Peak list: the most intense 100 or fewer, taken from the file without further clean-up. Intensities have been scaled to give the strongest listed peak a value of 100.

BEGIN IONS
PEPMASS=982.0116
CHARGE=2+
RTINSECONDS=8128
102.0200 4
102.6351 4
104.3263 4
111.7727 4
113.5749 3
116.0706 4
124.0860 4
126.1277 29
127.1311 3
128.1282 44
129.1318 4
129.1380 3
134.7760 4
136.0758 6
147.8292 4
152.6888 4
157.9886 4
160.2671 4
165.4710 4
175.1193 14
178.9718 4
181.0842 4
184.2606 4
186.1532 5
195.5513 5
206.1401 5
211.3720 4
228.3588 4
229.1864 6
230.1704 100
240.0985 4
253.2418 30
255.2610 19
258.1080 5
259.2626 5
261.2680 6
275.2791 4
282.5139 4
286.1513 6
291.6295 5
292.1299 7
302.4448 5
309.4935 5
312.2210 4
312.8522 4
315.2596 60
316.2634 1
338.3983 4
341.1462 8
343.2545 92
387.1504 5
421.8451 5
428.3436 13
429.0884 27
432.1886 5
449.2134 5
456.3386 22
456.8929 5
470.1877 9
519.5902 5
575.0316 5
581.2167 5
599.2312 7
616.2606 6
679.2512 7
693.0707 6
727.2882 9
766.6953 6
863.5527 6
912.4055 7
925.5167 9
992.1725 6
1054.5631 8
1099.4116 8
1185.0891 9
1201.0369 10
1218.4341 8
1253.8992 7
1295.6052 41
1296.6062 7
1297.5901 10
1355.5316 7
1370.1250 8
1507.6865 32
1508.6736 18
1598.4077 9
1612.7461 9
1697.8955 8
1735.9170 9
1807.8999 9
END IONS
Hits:
* [TMT6plex]-LIPDGAEEQALMYQR - probable
PTMs: a TMT 6/10/11-plex tag on the N-terminus
Precursor error: +0.2 ppm
Intensity explained: 55%
Cleavages seen: 6 of 14
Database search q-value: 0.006
Protein: Glutathione S-transferase rho (A0A3Q2E7M0)
Protein's organism: Cyprinodon variegatus
Measured neutral mass: 1962.009 Da
Order not fixed by the main ion series: P3-D4, G5-E7, Q9-Q14
Fragment annotation: 175.1193 = y1, 1295.6052 = y11, 1507.6865 = y13, 343.2545 = b1, 456.3386 = b2, 925.5167 = b7, 1054.5631 = b8, 286.1513 = y2-NH3, 449.2134 = y3-NH3, 315.2596 = a1, 428.3436 = a2, 240.0985 = int(GAE-H2O), 258.1080 = int(GAE), 341.1462 = int(PDGA), 387.1504 = int(EEQ), 470.1877 = int(PDGAE), 599.2312 = int(PDGAEE), 136.0758 = immonium Y, 230.1704 = whole tag, 126.1277 = tag reporter, 127.1311 = tag reporter, 128.1282 = tag reporter, 129.1318 = tag reporter, 129.1380 = tag reporter, 316.2634 = a1 13C, 1296.6062 = y11 13C

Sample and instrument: The origin of the sample is Cyprinodon variegatus. Digestion: trypsin. Data were collected on LTQ Orbitrap Elite.